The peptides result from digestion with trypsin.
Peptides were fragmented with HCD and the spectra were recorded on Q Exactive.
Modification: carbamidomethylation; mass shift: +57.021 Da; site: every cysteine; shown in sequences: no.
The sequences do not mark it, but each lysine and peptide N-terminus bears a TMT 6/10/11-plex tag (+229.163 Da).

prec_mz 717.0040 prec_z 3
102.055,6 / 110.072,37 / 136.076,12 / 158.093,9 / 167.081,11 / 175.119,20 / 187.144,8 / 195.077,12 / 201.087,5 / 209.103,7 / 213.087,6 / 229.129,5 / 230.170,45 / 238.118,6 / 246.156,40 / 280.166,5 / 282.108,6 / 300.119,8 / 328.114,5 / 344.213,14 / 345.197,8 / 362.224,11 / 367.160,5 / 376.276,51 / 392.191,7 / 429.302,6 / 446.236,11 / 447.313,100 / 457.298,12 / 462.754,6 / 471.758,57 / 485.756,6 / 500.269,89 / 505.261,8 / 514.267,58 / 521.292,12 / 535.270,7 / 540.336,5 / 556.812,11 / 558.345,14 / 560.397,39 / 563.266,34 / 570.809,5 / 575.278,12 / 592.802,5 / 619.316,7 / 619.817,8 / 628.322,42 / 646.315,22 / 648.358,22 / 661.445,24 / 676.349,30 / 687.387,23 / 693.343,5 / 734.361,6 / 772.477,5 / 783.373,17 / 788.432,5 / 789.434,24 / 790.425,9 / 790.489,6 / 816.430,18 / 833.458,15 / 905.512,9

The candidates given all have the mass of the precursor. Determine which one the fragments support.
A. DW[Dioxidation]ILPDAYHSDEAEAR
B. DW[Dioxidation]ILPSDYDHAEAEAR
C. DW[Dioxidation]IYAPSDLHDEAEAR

Option B, DW[Dioxidation]ILPSDYDHAEAEAR.

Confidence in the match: strong
Peaks accounted for: 102.055 imm. E | 110.072 imm. H | 136.076 imm. Y | 158.093 y1-NH3 | 175.119 y1 | 229.129 y2-NH3 | 230.170 tag ion | 246.156 y2 | 282.108 internal-PSD-H2O | 300.119 internal-PSD | 345.197 b1 | 392.191 y7++ | 446.236 y4 | 535.270 a2 | 563.266 b2 | 575.278 y5 | 646.315 y6 | 648.358 a3 | 676.349 b3 | 783.373 y7 | 789.434 b4